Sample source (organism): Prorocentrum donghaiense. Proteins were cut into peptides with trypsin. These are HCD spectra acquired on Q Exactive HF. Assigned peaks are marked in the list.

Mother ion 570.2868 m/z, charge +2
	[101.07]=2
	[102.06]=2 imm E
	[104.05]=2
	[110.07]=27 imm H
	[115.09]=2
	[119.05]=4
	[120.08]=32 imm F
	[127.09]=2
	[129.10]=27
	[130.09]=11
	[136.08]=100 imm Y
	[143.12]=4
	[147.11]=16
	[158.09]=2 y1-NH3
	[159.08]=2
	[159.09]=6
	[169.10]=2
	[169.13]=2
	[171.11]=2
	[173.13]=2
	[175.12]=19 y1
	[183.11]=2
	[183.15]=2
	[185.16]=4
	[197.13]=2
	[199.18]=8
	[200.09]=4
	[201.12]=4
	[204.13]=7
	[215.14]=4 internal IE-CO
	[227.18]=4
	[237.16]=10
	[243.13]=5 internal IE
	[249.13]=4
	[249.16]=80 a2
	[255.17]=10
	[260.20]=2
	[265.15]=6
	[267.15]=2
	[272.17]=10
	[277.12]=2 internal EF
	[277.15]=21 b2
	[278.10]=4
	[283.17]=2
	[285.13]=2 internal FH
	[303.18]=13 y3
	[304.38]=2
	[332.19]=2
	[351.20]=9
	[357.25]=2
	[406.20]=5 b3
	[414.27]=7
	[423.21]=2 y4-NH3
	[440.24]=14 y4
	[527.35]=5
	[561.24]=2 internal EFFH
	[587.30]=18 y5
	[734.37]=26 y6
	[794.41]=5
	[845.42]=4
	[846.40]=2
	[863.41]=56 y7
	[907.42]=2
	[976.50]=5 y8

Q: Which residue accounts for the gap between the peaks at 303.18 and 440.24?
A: The observed gap, 137.06, agrees with the residue mass of histidine (H), 137.06.

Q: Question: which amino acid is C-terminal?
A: R (arginine).

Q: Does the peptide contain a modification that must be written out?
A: No, there is none to report.

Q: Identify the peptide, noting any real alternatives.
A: YIEFFHGAR - 0.99

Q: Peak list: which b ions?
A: b2 and b3.

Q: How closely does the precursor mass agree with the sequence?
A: A theoretical m/z of 570.2853 puts the error at +2.7 ppm.